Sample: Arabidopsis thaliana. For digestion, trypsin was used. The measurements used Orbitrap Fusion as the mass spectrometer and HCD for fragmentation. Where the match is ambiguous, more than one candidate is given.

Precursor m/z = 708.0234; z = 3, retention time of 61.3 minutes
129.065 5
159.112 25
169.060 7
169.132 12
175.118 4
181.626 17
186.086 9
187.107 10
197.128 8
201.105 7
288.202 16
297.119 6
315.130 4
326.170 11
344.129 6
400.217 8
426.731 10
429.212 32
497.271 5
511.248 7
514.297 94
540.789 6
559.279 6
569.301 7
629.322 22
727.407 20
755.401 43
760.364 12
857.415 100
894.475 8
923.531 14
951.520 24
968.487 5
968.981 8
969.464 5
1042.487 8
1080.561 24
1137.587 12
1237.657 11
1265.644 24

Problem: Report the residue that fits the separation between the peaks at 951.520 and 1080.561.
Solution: The spacing of 129.041 matches glutamate (E), whose residue mass is 129.043.

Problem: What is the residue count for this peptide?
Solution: Peptide length = 19 residues.

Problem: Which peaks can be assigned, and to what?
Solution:
  175.118 y1 +R
  288.202 y2 +L
  514.297 y4 +PE
  629.322 y5 +D
  760.364 y6 +M
  857.415 y7 +P
  429.212 y7++
  1042.487 y9 +GQ
  968.487 y17++
  187.107 b2 +SV
  559.279 b5 +SER
  755.401 b7 +PV
  426.731 b8++ +P
  951.520 b9 +V
  1080.561 b10 +E
  540.789 b10++
  1137.587 b11 +G
  569.301 b11++
  1265.644 b12 +Q
  400.217 y3-NH3
  497.271 y4-NH3
  159.112 a2
  727.407 a7
  923.531 a9
  1237.657 a12
  169.132 internal PV-CO
  186.086 internal GQ
  197.128 internal PV
  297.119 internal EGQ-H2O
  315.130 internal EGQ
  326.170 internal PVE
  344.129 internal PMD
  511.248 internal PVEGQ
  968.981 y17++ iso1

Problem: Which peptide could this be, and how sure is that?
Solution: SVSERPVPVEGQPMDPELR
Posterior probability: 99%

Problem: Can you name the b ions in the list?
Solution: b2, b5, b7, b8, b9, b10, b11 and b12.

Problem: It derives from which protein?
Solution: Importin beta-like SAD2 (SAD2, F4IRR2), residues 235 to 253 (shared; other genes: 1).

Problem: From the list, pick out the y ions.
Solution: y1, y2, y4, y5, y6, y7, y9 and y17.

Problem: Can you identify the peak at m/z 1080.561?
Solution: m/z 1080.561 is identified as b10, representing the first 10 residues (SVSERPVPVE), charge 1+.